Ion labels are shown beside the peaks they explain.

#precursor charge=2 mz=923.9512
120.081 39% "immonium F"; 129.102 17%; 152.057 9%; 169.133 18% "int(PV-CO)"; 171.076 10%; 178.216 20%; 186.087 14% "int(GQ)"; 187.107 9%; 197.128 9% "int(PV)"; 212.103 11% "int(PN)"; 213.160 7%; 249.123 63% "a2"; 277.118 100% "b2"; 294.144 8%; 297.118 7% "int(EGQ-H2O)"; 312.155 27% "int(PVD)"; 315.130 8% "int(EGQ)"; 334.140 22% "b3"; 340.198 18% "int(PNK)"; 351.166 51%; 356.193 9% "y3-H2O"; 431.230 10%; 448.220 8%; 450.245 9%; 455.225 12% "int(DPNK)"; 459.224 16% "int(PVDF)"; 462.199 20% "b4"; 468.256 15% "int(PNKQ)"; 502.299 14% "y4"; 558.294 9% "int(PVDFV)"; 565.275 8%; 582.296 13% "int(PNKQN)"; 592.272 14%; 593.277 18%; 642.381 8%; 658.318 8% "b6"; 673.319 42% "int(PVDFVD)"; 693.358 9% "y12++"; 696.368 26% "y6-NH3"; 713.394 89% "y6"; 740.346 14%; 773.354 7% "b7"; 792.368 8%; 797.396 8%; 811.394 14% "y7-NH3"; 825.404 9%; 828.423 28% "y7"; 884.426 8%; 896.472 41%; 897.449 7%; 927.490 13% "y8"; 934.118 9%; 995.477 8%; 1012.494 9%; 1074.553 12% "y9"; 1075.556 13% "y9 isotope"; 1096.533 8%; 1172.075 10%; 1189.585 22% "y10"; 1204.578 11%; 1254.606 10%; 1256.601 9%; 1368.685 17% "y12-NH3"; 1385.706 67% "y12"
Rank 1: FEGQPVDFVDPNKQNL
Estimated confidence: near certain, 99%
Modifications: none
Formula: C83H123N21O27
Calculated mass: 1845.8897 Da
Mass error: -1.0 ppm
Bond coverage: 9 of 15
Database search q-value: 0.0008
Protein: Carbamoyl-phosphate synthase [ammonia], mitochondrial (CPS1, P31327)

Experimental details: Organism of origin: Homo sapiens. Recorded for this sample: extract: HLA-I bound peptides (immunoprecipitation). Take into account that no protease digestion was applied to these peptides. The fragmentation method was HCD, and the measurements were made on Orbitrap Fusion Lumos.